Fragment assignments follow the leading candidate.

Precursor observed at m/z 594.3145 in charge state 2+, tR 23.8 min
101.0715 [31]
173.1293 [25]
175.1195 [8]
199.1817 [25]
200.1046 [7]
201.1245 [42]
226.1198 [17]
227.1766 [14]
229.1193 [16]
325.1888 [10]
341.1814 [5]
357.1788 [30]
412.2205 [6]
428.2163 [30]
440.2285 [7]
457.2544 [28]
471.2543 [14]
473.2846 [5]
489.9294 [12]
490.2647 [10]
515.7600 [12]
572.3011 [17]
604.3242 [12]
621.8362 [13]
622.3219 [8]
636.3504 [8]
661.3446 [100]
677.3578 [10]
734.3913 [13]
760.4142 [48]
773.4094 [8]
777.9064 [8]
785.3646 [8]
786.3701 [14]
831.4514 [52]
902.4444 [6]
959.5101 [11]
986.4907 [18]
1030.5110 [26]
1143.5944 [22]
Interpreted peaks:
101.07,imm Q
175.12,y1
200.10,int. QA
201.12,a2
229.12,b2
357.18,b3
428.22,b4
440.23,y4-NH3
457.25,y4
604.32,y5
661.34,y6
760.41,y7
831.45,y8
959.51,y9
Top hit: DLQAVGFPNAR
Estimated probability: 99%
Theoretical neutral mass: 1186.6095 Da
Precursor error: +4.2 ppm
Intensity explained: 56%
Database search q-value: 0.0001
Observed mass: 1186.614 Da
Probable second peptide in the scan: ILSPQVLGAEHYQVAR (3+, m/z 594.33): b2 227.18, y4 473.28, y5 636.35, y6 773.41, y9 1030.51, y10 1143.59

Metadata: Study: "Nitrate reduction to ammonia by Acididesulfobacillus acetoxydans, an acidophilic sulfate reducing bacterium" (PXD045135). The analysed material came from Acididesulfobacillus acetoxydans. Sample conditions: strain: DSM 29876; material: cells; medium: anoxic basal medium with glycerol and yeast extract; time: mid-exponential phase; treatment: sulfate as electron acceptor (20 mM sulfate). Proteolysis: trypsin. Peptides were fragmented with HCD and the spectra were recorded on Orbitrap Exploris 480.